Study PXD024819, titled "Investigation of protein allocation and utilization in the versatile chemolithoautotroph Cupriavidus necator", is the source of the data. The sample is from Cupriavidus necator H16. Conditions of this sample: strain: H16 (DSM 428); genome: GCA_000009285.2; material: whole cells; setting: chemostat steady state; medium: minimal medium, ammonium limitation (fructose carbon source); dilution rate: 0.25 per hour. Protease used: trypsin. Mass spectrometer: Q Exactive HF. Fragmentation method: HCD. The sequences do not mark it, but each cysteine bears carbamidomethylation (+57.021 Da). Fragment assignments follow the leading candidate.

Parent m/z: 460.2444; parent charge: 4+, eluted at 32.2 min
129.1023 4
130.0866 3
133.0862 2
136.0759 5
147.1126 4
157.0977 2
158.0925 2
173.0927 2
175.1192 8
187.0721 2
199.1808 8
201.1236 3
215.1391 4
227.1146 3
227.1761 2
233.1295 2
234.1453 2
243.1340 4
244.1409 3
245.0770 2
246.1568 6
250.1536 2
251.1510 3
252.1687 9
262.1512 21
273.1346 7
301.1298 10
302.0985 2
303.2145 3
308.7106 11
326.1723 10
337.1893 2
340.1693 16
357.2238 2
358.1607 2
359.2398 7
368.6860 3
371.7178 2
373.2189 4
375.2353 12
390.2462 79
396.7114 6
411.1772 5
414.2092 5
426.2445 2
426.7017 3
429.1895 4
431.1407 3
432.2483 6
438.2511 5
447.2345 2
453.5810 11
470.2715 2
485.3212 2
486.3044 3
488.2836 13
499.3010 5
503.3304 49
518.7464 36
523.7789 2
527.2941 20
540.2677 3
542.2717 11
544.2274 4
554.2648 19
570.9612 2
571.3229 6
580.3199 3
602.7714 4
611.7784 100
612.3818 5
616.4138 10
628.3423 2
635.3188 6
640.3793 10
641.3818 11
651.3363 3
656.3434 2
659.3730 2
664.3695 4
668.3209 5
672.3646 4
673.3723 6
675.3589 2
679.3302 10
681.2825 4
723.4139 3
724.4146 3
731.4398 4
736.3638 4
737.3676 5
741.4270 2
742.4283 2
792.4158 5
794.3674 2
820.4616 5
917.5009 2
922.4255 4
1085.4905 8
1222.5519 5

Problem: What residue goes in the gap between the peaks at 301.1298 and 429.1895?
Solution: Peak-to-peak difference 128.0597; matches glutamine (Q), residue mass 128.0586.

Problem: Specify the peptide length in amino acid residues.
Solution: 15 amino acid residues.

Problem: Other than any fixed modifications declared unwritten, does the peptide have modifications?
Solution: No.

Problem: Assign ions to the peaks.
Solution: y(1) +K at 147.1126 | y(2) +R at 303.2145 | y(3) +S at 390.2462 | y(4) +I at 503.3304 | y(4)++ at 252.1687 | y(5) +L at 616.4138 | y(5)++ at 308.7106 | y(6) +D at 731.4398 | y(8) +DA at 917.5009 | y(9)++ +E at 523.7789 | y(10)++ +L at 580.3199 | b(2) +HY at 301.1298 | b(3) +Q at 429.1895 | b(4) +L at 542.2717 | b(5) +H at 679.3302 | b(5)++ at 340.1693 | b(5)+++ at 227.1146 | b(6) +L at 792.4158 | b(6)++ at 396.7114 | b(8)++ +ED at 518.7464 | b(9)++ +A at 554.2648 | b(10) +D at 1222.5519 | b(10)++ at 611.7784 | b(11)++ +L at 668.3209 | y(1)-H2O at 129.1023 | y(1)-NH3 at 130.0866 | y(3)-NH3 at 373.2189 | y(4)-H2O at 485.3212 | y(4)-NH3 at 486.3044 | b(3)-H2O at 411.1772 | b(10)-H2O++ at 602.7714 | a(2) at 273.1346 | a(5) at 651.3363 | int DA at 187.0721 | int LI-CO at 199.1808 | int IS at 201.1236 | int LE-CO at 215.1391 | int LI at 227.1761 | int LE at 243.1340 | int SR at 244.1409 | int ED at 245.0770 | int LH at 251.1510 | int DAD at 302.0985 | int ISR at 357.2238 | int LED at 358.1607 | int EDAD at 431.1407 | imm(Y) at 136.0759

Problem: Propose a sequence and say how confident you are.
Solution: HYQLHLEDADLISRK, 0.99
Further peaks fit a co-eluting peptide: ARDALLTM(+15.99)ELAR (3+, m/z 459.25): y(1) at 175.1192 | y(2) at 246.1568 | y(3) at 359.2398 | b(4) at 414.2092 | y(4) at 488.2836 | b(5) at 527.2941 | y(5) at 635.3188 | b(6) at 640.3793 | y(6) at 736.3638 | b(7) at 741.4270